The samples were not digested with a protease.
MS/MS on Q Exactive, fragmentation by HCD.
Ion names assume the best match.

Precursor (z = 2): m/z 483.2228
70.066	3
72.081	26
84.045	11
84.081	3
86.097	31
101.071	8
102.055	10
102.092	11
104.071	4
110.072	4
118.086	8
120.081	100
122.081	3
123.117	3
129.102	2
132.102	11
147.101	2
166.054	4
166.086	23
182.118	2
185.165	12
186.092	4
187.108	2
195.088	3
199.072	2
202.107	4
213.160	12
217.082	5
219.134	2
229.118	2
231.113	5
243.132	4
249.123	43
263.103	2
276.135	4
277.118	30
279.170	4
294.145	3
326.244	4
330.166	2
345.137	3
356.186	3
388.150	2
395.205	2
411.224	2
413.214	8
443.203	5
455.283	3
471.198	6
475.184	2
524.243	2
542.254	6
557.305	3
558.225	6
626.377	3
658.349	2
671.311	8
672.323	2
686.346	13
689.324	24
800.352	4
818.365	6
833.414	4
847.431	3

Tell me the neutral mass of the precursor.
Computed: 964.431 Da. Method: (m/z − 1.00728) × 2.

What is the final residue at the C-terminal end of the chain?
Leucine or isoleucine, symbol L/I.

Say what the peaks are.
132.10 y1 +L; 219.13 y2 +S; 413.21 y4 +GH; 542.25 y5 +E; 689.32 y6 +F; 818.37 y7 +E; 277.12 b2 +FE; 395.21 y4-H2O; 524.24 y5-H2O; 671.31 y6-H2O; 800.35 y7-H2O; 249.12 a2; 195.09 int. GH; 471.20 int. FEGH; 84.05 imm(E-H2O); 86.10 imm(L/I); 102.06 imm(E); 110.07 imm(H); 120.08 imm(F)

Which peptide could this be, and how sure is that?
FEFEGHSL
Confidence: 99%
Other contenders: n/a

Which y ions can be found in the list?
y1, y2, y4, y5, y6 and y7.

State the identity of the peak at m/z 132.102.
The peak at m/z 132.102 belongs to y1, i.e. the last residue (L), charge 1+.

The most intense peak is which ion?
Ion: imm(F). m/z: 120.081. Corresponds to the immonium ion of phenylalanine.